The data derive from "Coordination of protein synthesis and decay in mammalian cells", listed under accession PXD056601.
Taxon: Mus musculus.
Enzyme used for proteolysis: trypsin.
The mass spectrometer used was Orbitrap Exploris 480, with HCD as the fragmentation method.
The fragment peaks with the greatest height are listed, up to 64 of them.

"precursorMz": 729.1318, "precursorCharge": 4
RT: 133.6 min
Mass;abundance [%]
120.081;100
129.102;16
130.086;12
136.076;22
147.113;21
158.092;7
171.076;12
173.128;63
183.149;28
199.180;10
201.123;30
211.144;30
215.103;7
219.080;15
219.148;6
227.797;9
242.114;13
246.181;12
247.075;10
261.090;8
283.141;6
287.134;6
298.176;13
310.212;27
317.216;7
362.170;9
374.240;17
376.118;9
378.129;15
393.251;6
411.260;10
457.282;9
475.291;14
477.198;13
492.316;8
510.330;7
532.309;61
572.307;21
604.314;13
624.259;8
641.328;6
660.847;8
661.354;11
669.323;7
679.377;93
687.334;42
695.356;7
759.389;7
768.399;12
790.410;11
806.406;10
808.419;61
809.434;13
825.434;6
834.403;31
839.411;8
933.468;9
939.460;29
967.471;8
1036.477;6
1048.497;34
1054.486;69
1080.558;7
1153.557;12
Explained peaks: 147.11 -> y1 +K, 839.41 -> y7, 967.47 -> y8 +Q, 1080.56 -> y9 +L, 661.35 -> y11++ +QL, 283.14 -> b3 +NAP, 129.10 -> y1-H2O, 130.09 -> y1-NH3, 158.09 -> a2, 120.08 -> Imm-F
Candidate peptides:
1) NAPPSFAVAVTHEAISQLLQTDLSEFK | weak
Observed mass: 2912.498 Da
Probable second peptide in the scan: SLPIVFDDFVDMEFGTGAVK, charge 3, m/z 729.69; its peaks: 201.12 -> b2, 246.18 -> y2, 298.18 -> b3, 317.22 -> y3, 374.24 -> y4, 411.26 -> b4, 475.29 -> y5, 510.33 -> b5, 532.31 -> y6, 679.38 -> y7, 808.42 -> y8, 939.46 -> y9, 1054.49 -> y10, 1153.56 -> y11